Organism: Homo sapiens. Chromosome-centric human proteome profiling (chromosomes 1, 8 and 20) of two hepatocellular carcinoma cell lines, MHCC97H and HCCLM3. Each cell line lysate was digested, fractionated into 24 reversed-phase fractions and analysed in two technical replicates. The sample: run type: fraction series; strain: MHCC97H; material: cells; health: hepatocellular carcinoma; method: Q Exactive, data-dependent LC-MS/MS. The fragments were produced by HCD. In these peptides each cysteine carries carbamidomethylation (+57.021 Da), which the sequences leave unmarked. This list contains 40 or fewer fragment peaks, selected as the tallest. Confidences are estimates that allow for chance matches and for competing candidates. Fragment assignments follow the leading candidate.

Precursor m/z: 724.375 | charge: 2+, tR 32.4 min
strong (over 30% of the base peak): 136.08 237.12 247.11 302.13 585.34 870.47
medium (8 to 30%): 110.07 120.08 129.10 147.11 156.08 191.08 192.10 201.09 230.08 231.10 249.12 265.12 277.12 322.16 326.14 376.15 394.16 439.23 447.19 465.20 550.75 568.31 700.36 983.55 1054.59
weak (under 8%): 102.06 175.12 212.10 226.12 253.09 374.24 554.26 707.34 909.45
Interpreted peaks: 585.34 [y5], 136.08 [imm Y], 870.47 [y8], 247.11 [b2-H2O], 302.13 [int. TEA], 237.12 [a2], 265.12 [b2], 376.15 [b3-H2O], 465.20 [b4], 983.55 [y9], 700.36 [y6], 326.14 [int. PNN], 394.16 [b3], 129.10 [y1-H2O], 201.09 [int. EA], 439.23 [int. PNNI], 147.11 [y1], 568.31 [y5-NH3], 231.10 [int. TE], 1054.59 [y10], 447.19 [b4-H2O], 102.06 [imm E], 374.24 [y3], 212.10 [int. PN]
Rank 1: YTEALGIDPNNIK 99%
Modified residues: none
Calculated monoisotopic mass: 1446.7355 Da
Matched intensity: 77%
Backbone bonds with an ion: 8 of 12
From protein: DnaJ homolog subfamily C member 7 (DNAJC7, Q99615)
Protein positions: 279-291
Species: Homo sapiens
Observed mass: 1446.735 Da
Order not fixed by the main ion series: Y1-T2, G6-I7, P9-N10, N11-I12